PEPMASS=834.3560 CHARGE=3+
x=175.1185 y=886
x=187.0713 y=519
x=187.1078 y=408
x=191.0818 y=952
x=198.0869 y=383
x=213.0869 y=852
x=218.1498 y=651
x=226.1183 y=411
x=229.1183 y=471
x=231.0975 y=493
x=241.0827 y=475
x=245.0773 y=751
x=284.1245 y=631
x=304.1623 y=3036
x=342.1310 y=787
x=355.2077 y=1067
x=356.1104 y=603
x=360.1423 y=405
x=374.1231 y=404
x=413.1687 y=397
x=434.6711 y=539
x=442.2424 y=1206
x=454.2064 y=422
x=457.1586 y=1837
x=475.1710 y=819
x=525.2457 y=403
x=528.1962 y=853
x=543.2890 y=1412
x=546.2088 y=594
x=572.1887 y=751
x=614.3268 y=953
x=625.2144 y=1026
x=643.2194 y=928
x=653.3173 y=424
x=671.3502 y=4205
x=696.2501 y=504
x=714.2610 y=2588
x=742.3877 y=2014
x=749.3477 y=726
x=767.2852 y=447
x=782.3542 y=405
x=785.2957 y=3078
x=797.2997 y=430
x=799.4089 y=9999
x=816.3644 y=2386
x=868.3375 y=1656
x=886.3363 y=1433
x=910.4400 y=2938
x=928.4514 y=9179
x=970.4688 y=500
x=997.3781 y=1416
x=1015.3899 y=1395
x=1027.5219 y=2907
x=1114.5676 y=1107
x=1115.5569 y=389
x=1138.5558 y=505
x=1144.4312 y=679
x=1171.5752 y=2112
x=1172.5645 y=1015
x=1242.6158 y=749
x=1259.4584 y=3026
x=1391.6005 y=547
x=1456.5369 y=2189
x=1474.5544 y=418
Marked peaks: y9 (799.41), y10 (928.45), y7 (671.35), b8 (785.30), b12 (1259.46), y10-18 (910.44), y11 (1027.52), b7 (714.26), b15-18 (1456.54), y13 (1171.58), y8 (742.39), internal PDED (457.16), b9-18 (868.34), b10-18 (997.38), y5 (543.29), b10 (1015.39), y4 (442.24), y3 (355.21), b6-18 (625.21), y6 (614.33), b6 (643.22), b5 (528.20), internal PD (213.09), internal TEED (475.17), internal PDE (342.13), internal PDEDD (572.19), internal DE (245.08), y14 (1242.62), b11 (1144.43), y2 (218.15), b3 (284.12), internal EED-18 (356.11), internal DA (187.07), b7-18 (696.25), internal TE (231.10), internal VE (229.12), b8-18 (767.29), b15 (1474.55), internal SV (187.11), internal TEE (360.14), internal EED (374.12), b4 (413.17)
Likeliest peptide: APDEDDAATEEDAGSVEGAGATSHAK (favoured); alternatively PADEDDAATEEDAGSVEGAGATSHAK (outside chance)
The peaks leave doubt about the order of one residue pair.
Precursor neutral mass: 2500.046 Da

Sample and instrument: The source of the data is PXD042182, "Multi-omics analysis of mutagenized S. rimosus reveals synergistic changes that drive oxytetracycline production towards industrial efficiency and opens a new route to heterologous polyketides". The analysed material came from Streptomyces rimosus subsp. rimosus. Recorded for this sample: material: cells. Proteolytic enzyme: trypsin. Instrument for these spectra: Q Exactive HF. Fragment m/z values are singly charged equivalents where a charge could be assigned, and as recorded otherwise.